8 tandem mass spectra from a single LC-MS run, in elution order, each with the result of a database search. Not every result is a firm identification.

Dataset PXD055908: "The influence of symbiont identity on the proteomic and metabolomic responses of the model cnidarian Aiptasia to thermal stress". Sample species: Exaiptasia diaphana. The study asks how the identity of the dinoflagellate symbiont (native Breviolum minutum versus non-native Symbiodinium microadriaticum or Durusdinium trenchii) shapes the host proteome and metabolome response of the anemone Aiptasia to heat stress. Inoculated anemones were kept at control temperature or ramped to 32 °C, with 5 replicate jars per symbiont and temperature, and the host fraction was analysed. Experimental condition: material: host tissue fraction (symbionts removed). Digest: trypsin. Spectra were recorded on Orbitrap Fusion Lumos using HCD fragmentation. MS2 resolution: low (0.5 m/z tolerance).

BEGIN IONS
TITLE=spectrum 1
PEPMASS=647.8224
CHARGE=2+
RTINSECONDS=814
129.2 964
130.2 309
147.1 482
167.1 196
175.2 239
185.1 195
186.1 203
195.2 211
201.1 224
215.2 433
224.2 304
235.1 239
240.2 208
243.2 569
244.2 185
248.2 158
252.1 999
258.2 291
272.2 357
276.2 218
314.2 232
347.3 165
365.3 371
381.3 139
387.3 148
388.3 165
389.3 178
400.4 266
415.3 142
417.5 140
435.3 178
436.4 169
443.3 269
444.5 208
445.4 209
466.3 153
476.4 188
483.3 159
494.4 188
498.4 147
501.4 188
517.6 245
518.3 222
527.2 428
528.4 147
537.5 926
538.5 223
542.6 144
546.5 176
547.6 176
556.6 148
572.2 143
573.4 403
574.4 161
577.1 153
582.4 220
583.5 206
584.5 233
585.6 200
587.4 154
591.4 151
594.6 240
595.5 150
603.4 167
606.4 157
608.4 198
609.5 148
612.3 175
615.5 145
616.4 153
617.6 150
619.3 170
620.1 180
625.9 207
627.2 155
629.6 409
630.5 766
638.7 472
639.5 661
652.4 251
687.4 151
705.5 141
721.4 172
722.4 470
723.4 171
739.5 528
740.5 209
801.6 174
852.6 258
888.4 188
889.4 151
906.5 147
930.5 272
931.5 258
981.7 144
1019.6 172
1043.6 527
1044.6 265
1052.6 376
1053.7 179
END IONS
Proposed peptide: GH[+57.0215]LENNPSLEK 65%; alternatively [+57.0215]-GHLENNPSLEK 10%
The site of the modification is ambiguous.
What each peak is (best match): 147.1 y1+; 276.2 y2+; 389.3 y3+; 476.4 y4+; 573.4 y5+; 687.4 y6+; 801.6 y7+; 930.5 y8+; 1043.6 y9+; 252.1 b2+; 365.3 b3+; 494.4 b4+; 608.4 b5+; 722.4 b6+; 906.5 b8+; 1019.6 b9+; 129.2 y1-H2O+; 258.2 y2-H2O+; 347.3 b3-H2O+; 224.2 a2+; 638.7 p-H2O++; 574.4 y5+ M+1; 723.4 b6+ M+1; 1044.6 y9+ M+1

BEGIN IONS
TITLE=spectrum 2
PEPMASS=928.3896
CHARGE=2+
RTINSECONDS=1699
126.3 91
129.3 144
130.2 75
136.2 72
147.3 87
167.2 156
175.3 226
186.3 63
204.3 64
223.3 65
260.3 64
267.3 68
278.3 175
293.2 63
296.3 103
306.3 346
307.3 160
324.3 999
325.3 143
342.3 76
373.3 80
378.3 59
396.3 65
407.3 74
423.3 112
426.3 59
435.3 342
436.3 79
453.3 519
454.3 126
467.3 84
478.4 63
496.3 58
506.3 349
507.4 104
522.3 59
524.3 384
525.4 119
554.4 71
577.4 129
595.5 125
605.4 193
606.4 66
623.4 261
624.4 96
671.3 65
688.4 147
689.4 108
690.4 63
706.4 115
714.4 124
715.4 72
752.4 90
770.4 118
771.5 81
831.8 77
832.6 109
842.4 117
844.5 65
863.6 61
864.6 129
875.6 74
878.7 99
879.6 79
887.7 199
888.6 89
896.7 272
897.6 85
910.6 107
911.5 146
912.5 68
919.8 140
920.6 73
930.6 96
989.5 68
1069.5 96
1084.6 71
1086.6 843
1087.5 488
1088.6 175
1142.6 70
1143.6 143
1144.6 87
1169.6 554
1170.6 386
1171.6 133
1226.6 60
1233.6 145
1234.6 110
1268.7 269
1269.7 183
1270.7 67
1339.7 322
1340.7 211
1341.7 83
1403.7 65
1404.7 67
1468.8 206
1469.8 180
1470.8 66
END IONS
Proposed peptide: EH[+57.0215]EAVM[+15.9949]PFQC[+57.0215]SYER 50%; alternatively [+57.0215]-EHEAVM[+15.9949]PFQC[+57.0215]SYER 25%
The site of the modification is ambiguous.
What each peak is (best match): 175.3 y1+; 467.3 y3+; 554.4 y4+; 714.4 y5+; 842.4 y6+; 989.5 y7+; 1086.6 y8+; 1233.6 y9+; 1403.7 y11+; 324.3 b2+; 453.3 b3+; 524.3 b4+; 623.4 b5+; 770.4 b6+; 1142.6 b9+; 1069.5 y8-NH3+; 306.3 b2-H2O+; 435.3 b3-H2O+; 506.3 b4-H2O+; 605.4 b5-H2O+; 752.4 b6-H2O+; 296.3 a2+; 496.3 a4+; 595.5 a5+; 919.8 p-H2O++; 136.2 imm. Y; 436.3 b3-H2O+ M+1; 454.3 b3+ M+1; 507.4 b4-H2O+ M+1; 525.4 b4+ M+1; 606.4 b5-H2O+ M+1; 624.4 b5+ M+1; 715.4 y5+ M+1; 1087.5 y8+ M+1; 1234.6 y9+ M+1; 1404.7 y11+ M+1

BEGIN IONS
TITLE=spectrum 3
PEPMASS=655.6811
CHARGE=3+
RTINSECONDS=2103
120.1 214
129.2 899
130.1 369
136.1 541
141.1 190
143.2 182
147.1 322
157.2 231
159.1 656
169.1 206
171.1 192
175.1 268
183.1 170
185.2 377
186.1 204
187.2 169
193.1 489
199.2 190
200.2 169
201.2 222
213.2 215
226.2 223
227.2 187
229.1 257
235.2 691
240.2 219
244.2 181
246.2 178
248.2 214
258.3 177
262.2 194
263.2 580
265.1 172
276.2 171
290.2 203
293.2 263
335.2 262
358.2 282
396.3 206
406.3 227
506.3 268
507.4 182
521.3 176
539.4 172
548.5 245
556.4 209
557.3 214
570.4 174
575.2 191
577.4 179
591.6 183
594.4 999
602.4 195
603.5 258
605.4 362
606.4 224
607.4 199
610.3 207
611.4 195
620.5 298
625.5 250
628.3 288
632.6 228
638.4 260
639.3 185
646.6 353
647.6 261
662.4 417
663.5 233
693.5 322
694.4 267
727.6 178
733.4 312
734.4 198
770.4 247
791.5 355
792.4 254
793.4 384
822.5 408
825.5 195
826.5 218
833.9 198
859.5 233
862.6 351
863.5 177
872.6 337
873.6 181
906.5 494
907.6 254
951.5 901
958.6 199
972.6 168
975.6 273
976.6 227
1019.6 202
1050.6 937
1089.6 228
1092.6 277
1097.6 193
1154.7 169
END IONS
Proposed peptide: AIIHAVGPIWDGGSKGEEK as its M+1 isotope 99%
Calculated monoisotopic mass: 1963.0163 Da
Explained intensity: 28%
What each peak is: 147.1 y1+; 276.2 y2+; 734.4 y7+; 791.5 y8+; 396.3 y8++; 906.5 y9+; 1092.6 y10+; 603.5 y11++; 833.9 y16++; 185.2 b2+; 506.3 b5+; 605.4 b6+; 662.4 b7+; 872.6 b9+; 129.2 y1-H2O+; 157.2 a2+; 577.4 a6+; 594.4 y17+++ or y11-H2O++; 159.1 imm. W; 663.5 b7+ M+1; 873.6 b9+ M+1; 907.6 y9+ M+1

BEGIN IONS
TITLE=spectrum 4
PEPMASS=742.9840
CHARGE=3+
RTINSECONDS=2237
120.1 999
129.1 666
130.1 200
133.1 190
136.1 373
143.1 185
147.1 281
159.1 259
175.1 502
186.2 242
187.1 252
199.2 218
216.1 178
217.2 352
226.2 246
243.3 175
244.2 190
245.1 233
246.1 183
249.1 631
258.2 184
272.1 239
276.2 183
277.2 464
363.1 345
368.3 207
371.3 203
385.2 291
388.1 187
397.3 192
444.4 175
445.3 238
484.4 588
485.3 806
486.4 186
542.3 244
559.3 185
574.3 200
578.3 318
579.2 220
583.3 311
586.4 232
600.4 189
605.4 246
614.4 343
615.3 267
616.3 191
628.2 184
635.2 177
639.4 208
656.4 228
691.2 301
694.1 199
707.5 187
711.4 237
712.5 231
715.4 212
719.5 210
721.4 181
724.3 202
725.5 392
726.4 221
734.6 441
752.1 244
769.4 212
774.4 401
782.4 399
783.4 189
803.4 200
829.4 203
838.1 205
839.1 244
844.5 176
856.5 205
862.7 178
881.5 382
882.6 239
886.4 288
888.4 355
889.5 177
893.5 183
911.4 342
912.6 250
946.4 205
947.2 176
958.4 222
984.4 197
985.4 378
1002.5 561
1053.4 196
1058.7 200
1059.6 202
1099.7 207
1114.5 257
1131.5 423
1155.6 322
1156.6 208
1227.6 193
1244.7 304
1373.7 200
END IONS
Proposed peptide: DC[+57.0215]HENLSAGSPFEAQGEYSK as its M+1 isotope 99%
Calculated monoisotopic mass: 2224.9331 Da
Explained intensity: 28%
From protein: dihydroxy-acid dehydratase (A0A913Y5N8)
What each peak is: 147.1 y1+; 397.3 y3+; 199.2 y3++; 583.3 y5+; 711.4 y6+; 782.4 y7+; 911.4 y8+; 1058.7 y9+; 1155.6 y10+; 578.3 y10++; 276.2 b2+; 542.3 b4+; 656.4 b5+; 769.4 b6+; 856.5 b7+; 984.4 b9+; 129.1 y1-H2O+; 216.1 y2-H2O+; 893.5 y8-H2O+; 258.2 b2-H2O+; 385.2 a3+ or b6++; 120.1 imm. F; 136.1 imm. Y; 783.4 y7+ M+1; 912.6 y8+ M+1; 1156.6 y10+ M+1

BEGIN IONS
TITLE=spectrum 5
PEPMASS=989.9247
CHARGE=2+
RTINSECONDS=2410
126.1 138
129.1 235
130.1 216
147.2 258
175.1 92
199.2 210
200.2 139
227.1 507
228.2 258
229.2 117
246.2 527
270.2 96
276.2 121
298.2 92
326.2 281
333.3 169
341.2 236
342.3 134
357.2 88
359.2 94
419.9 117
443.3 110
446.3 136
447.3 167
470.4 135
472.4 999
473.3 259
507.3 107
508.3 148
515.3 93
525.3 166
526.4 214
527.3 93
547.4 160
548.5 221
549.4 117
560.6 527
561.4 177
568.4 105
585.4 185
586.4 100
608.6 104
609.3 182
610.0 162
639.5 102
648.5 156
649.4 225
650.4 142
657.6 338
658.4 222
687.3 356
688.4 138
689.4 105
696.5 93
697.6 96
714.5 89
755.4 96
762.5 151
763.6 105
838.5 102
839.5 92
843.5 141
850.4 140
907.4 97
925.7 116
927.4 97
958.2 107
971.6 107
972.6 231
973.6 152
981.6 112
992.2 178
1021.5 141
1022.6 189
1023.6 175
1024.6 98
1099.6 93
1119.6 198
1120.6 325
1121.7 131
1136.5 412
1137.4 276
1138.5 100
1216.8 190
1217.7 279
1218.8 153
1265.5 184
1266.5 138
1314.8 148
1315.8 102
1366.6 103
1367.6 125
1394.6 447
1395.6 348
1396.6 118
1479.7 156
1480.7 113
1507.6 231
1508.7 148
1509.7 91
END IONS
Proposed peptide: C[+39.9949]GASRGDYGNDEELPEVK 70%
What each peak is: 147.2 y1+; 246.2 y2+; 472.4 y4+; 585.4 y5+; 714.5 y6+; 843.5 y7+; 359.2 b4+; 515.3 b5+; 687.3 b7+; 850.4 b8+; 907.4 b9+; 1021.5 b10+; 1136.5 b11+; 1265.5 b12+; 1394.6 b13+; 1507.6 b14+; 568.4 y5-NH3+; 341.2 b4-H2O+; 1366.6 a13+; 1479.7 a14+; 473.3 y4+ M+1; 688.4 b7+ M+1; 1137.4 b11+ M+1; 1266.5 b12+ M+1; 1395.6 b13+ M+1; 1508.7 b14+ M+1

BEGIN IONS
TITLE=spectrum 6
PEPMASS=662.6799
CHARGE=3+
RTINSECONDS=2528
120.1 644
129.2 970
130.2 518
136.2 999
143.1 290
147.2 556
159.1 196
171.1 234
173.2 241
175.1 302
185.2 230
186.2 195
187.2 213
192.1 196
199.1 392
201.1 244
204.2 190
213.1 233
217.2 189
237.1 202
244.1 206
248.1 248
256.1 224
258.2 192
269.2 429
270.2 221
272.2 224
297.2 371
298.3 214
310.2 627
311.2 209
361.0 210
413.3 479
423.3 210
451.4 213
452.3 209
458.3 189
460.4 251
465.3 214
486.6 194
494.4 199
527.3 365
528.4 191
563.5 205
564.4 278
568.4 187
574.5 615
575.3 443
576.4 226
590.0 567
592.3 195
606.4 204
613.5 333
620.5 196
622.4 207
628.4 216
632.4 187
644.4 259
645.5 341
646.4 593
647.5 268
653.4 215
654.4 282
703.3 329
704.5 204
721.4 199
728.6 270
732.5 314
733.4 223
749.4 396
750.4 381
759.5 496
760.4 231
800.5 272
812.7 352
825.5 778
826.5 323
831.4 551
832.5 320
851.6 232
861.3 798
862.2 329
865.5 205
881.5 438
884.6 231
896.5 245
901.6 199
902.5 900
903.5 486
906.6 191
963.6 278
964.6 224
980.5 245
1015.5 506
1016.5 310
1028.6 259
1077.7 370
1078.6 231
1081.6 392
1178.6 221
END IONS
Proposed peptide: YTPPGNVVGQFPDNVKPR as its M+1 isotope 99%
Calculated monoisotopic mass: 1984.0167 Da
Explained intensity: 18%
From protein: SCP domain-containing protein (A0A913XYP7)
What each peak is: 175.1 y1+; 272.2 y2+; 613.5 y5+; 728.6 y6+; 825.5 y7+; 812.7 y15++; 861.3 y16++; 574.5 y16+++; 237.1 a2+; 120.1 imm. F; 136.2 imm. Y; 826.5 y7+ M+1

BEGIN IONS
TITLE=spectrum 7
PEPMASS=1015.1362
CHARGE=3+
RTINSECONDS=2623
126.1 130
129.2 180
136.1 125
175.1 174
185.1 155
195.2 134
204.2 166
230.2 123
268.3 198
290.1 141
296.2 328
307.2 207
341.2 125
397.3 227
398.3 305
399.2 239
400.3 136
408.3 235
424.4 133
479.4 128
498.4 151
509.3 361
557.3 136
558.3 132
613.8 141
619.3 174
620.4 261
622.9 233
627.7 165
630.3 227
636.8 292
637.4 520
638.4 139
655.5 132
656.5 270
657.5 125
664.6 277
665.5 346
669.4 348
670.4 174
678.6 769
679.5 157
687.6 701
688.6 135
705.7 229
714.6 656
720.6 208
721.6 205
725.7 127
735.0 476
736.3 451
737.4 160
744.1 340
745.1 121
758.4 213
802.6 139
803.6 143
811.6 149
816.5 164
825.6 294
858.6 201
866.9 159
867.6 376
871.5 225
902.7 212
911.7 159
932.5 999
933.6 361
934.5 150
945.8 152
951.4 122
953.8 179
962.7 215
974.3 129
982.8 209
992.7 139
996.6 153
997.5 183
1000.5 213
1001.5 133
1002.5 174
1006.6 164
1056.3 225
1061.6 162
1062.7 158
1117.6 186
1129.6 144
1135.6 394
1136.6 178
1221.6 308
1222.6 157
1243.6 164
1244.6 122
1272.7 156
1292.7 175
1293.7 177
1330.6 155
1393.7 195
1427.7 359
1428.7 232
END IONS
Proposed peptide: ETGAGGDYRIDHTLYTAC[+57.0215]EPVVQTTC[+57.0215]K as its M+1 isotope 99%
Calculated monoisotopic mass: 3041.3859 Da
Explained intensity: 45%
From protein: Golgi apparatus protein 1 (A0A913YS66)
What each peak is: 307.2 y2+; 408.3 y3+; 509.3 y4+; 637.4 y5+; 736.3 y6+; 932.5 y8+; 1061.6 y9+; 1221.6 y10+; 1292.7 y11+; 1393.7 y12+; 1135.6 b11+; 1272.7 b12+; 687.6 b13++; 744.1 b14++; 825.6 b15++; 911.7 b17++; 1056.3 b19++; 129.2 y1-H2O+; 290.1 y2-NH3+; 619.3 y5-H2O+; 341.2 b4-H2O+; 398.3 b5-H2O+; 1002.5 b10-H2O+; 1117.6 b11-H2O+; 678.6 b13-H2O++; 735.0 b14-H2O++; 816.5 b15-H2O++; 636.8 b12++ or y16+++; 136.1 imm. Y; 638.4 y5+ M+1; 737.4 y6+ M+1; 933.6 y8+ M+1; 1136.6 b11+ M+1; 1222.6 y10+ M+1; 1293.7 y11+ M+1

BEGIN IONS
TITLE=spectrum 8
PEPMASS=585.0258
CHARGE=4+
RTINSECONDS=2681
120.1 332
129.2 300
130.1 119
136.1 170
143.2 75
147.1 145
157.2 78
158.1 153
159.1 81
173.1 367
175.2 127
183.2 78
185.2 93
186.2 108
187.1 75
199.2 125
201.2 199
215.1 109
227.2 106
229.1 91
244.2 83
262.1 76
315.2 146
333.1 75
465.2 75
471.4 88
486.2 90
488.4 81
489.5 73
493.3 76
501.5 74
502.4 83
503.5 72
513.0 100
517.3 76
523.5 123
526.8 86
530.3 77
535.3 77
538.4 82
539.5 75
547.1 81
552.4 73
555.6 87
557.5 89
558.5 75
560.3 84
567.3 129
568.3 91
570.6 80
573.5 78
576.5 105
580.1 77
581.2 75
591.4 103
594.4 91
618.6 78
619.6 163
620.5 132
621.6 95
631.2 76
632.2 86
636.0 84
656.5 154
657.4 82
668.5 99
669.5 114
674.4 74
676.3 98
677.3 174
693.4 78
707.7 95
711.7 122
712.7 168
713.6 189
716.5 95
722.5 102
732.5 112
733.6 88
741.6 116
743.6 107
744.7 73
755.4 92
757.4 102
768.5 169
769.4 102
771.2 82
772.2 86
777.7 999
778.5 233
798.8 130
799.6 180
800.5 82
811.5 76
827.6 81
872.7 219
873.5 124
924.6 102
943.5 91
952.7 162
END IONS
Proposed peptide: NAFTC[+57.0215]FDEDGAGKIHE[+57.0215]EVLK 50%; alternatively NAFTC[+57.0215]FDEDGAGKIH[+57.0215]EEVLK 15%; alternatively NAFTC[+57.0215]FDEDGAGKIHEE[+57.0215]VLK 5%
The site of the modification is ambiguous.
What each peak is (best match): 147.1 y1+; 488.4 y4+; 674.4 y5+; 811.5 y6+; 924.6 y7+; 619.6 y11++; 741.6 y13++; 798.8 y14++; 872.7 y15++; 952.7 y16++; 186.2 b2+; 333.1 b3+; 594.4 b5+; 129.2 y1-H2O+; 158.1 a2+; 555.6 y9++ or b15+++; 120.1 imm. F